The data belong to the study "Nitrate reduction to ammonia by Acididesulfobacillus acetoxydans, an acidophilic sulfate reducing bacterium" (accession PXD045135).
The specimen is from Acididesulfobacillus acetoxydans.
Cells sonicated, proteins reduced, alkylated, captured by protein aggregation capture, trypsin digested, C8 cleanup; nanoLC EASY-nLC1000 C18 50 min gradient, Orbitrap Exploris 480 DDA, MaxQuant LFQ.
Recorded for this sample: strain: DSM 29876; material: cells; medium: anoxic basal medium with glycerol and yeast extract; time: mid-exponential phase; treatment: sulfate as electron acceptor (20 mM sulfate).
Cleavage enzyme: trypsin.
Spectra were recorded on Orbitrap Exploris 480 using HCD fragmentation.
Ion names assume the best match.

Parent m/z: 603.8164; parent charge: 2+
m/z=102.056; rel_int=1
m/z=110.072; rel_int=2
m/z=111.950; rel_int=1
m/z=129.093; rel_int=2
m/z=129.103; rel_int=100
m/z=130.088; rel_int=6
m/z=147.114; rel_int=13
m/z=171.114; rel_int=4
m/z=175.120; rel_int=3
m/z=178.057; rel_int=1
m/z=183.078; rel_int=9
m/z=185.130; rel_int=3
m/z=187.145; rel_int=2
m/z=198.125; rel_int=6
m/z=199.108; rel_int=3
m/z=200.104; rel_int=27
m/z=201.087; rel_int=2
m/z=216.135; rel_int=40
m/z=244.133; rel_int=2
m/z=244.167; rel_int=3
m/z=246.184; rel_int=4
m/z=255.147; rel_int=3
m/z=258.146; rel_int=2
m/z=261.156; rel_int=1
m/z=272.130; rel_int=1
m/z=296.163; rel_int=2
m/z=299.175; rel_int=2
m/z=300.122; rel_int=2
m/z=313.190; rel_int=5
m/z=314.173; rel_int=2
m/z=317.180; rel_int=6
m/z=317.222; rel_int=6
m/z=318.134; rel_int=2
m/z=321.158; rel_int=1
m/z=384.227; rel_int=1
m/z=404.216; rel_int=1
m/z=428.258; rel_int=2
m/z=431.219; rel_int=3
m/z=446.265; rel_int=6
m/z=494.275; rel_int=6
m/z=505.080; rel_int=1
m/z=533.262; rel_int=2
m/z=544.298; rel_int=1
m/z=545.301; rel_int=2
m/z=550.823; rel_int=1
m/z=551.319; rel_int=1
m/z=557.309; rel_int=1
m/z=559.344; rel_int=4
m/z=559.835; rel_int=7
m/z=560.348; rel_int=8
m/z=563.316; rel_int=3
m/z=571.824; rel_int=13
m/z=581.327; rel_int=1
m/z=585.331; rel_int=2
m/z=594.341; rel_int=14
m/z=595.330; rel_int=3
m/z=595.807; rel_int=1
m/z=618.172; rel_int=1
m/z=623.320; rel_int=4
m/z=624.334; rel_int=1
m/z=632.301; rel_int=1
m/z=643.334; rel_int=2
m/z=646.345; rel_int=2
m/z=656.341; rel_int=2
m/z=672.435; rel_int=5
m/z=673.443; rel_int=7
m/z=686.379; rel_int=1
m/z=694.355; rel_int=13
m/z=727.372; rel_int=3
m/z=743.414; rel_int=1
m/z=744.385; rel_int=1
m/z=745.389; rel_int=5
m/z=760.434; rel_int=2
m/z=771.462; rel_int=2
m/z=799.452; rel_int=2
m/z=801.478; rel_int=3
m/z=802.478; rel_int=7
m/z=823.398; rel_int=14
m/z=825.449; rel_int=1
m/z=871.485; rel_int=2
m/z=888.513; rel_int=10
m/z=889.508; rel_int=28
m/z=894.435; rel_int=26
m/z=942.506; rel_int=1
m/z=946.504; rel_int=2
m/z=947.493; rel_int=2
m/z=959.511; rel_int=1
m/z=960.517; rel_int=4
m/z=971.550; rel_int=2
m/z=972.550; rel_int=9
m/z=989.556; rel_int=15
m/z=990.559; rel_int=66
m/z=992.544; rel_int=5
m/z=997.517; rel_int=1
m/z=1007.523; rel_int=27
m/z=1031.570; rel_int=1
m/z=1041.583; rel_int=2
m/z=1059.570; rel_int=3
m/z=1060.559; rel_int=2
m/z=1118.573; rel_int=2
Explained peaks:
mz,ion
175.120,y1 +R
494.275,y4 +GVY
623.320,y5 +E
694.355,y6 +A
823.398,y7 +E
894.435,y8 +A
1007.523,y9 +L
200.104,b2 +AQ
313.190,b3 +L
384.227,b4 +A
321.158,y2-NH3
183.078,b2-NH3
296.163,b3-NH3
314.173,int LAE
102.056,Imm-E
Rank 1: AQLAEAEGVYR (prob. 0.99)
Mods: none
Share of listed intensity explained: 22%
Bonds covered: 7 of 10
Precursor neutral mass: 1205.618 Da
Residues whose order the peaks leave open: A1-Q2, G8-Y10
Apparently also in the isolation window: SKTSEIIEAVK, 2+, precursor 602.85. Ions: y1 147.114, b2 216.135, y2 246.184, y3 317.222, b4 404.216, y4 446.265, b5 533.262, y5 559.344, b6 646.345, y6 672.435, y7 801.478, y8 888.513, b9 959.511, y9 989.556